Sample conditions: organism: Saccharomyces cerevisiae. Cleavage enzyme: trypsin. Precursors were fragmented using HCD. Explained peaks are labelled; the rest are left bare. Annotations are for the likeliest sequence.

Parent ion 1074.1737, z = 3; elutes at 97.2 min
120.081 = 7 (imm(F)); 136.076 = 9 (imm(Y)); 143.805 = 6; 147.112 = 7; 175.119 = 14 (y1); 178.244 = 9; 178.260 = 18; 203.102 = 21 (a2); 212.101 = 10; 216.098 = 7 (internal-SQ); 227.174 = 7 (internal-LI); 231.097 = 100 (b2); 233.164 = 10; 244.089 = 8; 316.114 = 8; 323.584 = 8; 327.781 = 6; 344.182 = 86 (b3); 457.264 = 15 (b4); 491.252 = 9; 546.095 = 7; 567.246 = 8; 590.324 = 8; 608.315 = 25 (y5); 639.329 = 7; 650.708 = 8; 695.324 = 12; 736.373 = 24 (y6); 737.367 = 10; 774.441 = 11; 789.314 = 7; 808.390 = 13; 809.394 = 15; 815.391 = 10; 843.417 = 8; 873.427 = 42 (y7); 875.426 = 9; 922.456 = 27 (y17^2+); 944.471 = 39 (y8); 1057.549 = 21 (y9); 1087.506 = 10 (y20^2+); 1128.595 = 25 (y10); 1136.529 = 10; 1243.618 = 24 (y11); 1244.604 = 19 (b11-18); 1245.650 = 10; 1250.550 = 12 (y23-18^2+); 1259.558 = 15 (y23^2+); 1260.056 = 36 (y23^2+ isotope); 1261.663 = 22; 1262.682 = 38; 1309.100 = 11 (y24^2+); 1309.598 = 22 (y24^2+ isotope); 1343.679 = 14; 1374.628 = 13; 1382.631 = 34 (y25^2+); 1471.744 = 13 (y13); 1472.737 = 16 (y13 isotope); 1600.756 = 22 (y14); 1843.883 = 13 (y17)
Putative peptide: TELIFVDDNSQDGSVEEVDALAHQGYNVR
Chance of being right: 0.99
Modifications: none; Calculated mass: 3219.4956 Da; Mass error: +1.1 ppm; Explained intensity: 68%; Bonds covered: 17 of 28; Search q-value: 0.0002; Observed mass: 3219.499 Da; Residues whose order the peaks leave open: T1-E2, D7-N9, S10-D12, G13-V15, E17-V18, G25-V28